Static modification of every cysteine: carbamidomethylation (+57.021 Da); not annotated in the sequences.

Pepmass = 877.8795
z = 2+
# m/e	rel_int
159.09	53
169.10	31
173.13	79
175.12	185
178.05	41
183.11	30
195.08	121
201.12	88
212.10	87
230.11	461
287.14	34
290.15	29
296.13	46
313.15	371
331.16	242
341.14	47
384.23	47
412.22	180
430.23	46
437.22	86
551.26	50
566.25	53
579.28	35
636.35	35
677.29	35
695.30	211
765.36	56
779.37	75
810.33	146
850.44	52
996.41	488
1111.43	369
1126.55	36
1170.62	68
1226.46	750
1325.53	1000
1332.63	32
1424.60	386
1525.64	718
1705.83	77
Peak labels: 159.09: W immonium, 173.13: int. TV-CO, 175.12: y1, 183.11: int. TV-H2O, 201.12: int. TV, 212.10: b2-H2O, 230.11: b2, 290.15: y2, 313.15: b3-H2O, 331.16: b3, 412.22: b4-H2O, 430.23: b4, 437.22: y3, 566.25: y4, 677.29: y5-H2O, 695.30: y5, 810.33: y6, 996.41: y7, 1111.43: y8, 1226.46: y9, 1325.53: y10, 1424.60: y11, 1525.64: y12
Best candidate: TQTVVDDWDEEFDR
Posterior probability: 99%
Calculated mass: 1753.7431 Da
Source protein: Ubiquitin carboxyl-terminal hydrolase 36 (Usp36, B1AQJ2)
Protein positions: 1040-1053
Order not fixed by the main ion series: T1-Q2

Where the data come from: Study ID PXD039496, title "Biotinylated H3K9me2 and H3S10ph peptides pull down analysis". Sample from Mus musculus. Conditions of this sample: strain: EGFP-SSC cell line; material: spermatogonial stem cell lysate; treatment: H3S10ph peptide bait; time: 48 h differentiation co-culture; extract: biotin-streptavidin peptide pull-down, on-bead digest. Peptides were produced with trypsin as the protease. Acquired on Orbitrap Fusion Lumos. Fragments with a clear isotope pattern were recalculated as singly charged ions.